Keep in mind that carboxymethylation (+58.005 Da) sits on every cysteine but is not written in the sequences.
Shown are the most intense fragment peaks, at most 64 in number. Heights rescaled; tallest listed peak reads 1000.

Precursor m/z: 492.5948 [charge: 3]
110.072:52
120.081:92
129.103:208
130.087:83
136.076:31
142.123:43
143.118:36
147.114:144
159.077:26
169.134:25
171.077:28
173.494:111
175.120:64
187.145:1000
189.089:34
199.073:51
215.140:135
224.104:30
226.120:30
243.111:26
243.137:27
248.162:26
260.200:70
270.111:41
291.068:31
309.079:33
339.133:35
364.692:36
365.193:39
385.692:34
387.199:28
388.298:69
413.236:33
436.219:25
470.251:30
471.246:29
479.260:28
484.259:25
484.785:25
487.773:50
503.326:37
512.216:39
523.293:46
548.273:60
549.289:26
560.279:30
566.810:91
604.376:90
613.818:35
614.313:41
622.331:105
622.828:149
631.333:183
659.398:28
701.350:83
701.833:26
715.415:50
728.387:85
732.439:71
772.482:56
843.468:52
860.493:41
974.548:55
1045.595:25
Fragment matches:
mz,ion
129.103,y1-H2O+
130.087,y1-NH3+
147.114,y1+
159.077,int SA
187.145,a2+
215.140,b2+
243.111,int NQ
243.137,int IE
260.200,y2+
388.298,y3+
479.260,y8-NH3++
487.773,y8++
503.326,y4+
523.293,y9++
566.810,y10++
604.376,y5+
622.331,y11-H2O++
622.828,y11-H2O++ isotope
631.333,y11++
715.415,y6-NH3+
732.439,y6+
843.468,y7-NH3+
860.493,y7+
974.548,y8+
Match: TIESANQQTDKLK
Estimated probability: 0.99
Modified residues: none; Error: -0.1 ppm; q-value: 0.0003; Organism: Homo sapiens; Observed mass: 1474.763 Da; Residues the ladder does not order: T1-I2

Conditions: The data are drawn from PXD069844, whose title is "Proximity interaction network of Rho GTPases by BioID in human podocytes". Species sampled: Homo sapiens. Recorded for this sample: material: immortalized podocytes, streptavidin pulldown; treatment: BioID bait Cdc42; genotype: wild type. Proteins were proteolysed with trypsin. The measurements were made on Orbitrap Fusion.